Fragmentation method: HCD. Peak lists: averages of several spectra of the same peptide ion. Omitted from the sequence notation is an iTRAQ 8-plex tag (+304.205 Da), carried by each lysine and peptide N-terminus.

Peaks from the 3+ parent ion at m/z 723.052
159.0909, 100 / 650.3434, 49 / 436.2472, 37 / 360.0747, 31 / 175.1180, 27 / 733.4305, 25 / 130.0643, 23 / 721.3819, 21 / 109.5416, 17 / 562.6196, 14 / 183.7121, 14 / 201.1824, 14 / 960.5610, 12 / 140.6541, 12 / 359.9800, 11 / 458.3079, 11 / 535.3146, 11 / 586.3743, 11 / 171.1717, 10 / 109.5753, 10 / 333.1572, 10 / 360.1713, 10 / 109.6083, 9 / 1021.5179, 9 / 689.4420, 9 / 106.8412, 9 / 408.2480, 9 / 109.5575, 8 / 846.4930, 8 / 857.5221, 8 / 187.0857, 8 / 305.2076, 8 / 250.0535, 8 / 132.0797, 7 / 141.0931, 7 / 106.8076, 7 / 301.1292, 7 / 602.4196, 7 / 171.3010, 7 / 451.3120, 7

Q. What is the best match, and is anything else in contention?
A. MVDAWGGWNLFQGLLR, very strong

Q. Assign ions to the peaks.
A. 175.1180 is y1; 458.3079 is y4; 586.3743 is y5; 733.4305 is y6; 846.4930 is y7; 960.5610 is y8; 436.2472 is b1; 535.3146 is b2; 650.3434 is b3; 721.3819 is b4; 1021.5179 is b7; 408.2480 is a1; 301.1292 is int. WN; 333.1572 is int. FQG; 159.0909 is immonium W; 305.2076 is tag ion

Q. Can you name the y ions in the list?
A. y1, y4, y5, y6, y7 and y8.

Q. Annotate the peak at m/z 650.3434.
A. Identity of m/z 650.3434: b3 - the first 3 residues (MVD), charge 1+.

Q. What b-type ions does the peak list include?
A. b1, b2, b3, b4 and b7.